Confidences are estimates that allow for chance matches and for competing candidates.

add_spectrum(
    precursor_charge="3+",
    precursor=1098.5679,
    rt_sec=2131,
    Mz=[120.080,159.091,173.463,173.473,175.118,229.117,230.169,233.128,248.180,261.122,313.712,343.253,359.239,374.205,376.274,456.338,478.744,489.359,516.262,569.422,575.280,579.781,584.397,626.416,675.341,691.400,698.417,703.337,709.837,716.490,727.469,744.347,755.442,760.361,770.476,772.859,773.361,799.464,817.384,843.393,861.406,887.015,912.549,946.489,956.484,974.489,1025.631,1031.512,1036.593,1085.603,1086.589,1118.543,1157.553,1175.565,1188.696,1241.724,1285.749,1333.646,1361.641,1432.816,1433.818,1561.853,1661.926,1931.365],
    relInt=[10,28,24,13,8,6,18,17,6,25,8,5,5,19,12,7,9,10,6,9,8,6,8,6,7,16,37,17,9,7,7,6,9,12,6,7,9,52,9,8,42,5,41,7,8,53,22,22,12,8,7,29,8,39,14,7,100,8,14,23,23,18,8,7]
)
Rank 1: [+229.1629]-AC[+57.0215]NQGTLGSGWGSGAVEFPYLITPIEALR
Match probability: 99%
PTMs: a TMT 6/10/11-plex tag on the N-terminus and carbamidomethylation on C2
Formula: C145[13C]4H230N37[15N]O44S
Theoretical neutral mass: 3292.6753 Da
Intensity explained: 74%
Bonds covered: 19 of 28
Protein match: beta-glucosidase (CTHT_0010430, G0S0L4)
Taxon: Chaetomium thermophilum
Observed mass: 3292.682 Da
Labelled peaks: {"120.080": "Imm-F", "159.091": "Imm-W", "175.118": "y1", "229.117": "int. VE", "230.169": "whole tag", "233.128": "int. PY-CO", "261.122": "int. PY", "359.239": "y3", "374.205": "int. PYL", "575.280": "b3", "675.341": "a4", "698.417": "y6", "703.337": "b4", "760.361": "b5", "799.464": "y7", "843.393": "b6-H2O", "861.406": "b6", "912.549": "y8", "946.489": "a7", "956.484": "b7-H2O", "974.489": "b7", "1025.631": "y9", "1031.512": "b8", "1118.543": "b9", "1157.553": "b10-H2O", "1175.565": "b10", "1188.696": "y10", "1285.749": "y11", "1333.646": "a11", "1361.641": "b11", "1432.816": "y12", "1433.818": "y12+i", "1561.853": "y13"}

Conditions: Organism(s): Thermochaetoides thermophila. The sample: strain: CGMCC 3.17990; material: mycelium; medium: CCM medium; time: 3 days growth; temperature: 30, 50 and 55 °C mixed in one TMT set; fraction: 17. Cleaved with trypsin. Fragment spectra were generated by HCD and measured on Q Exactive Plus.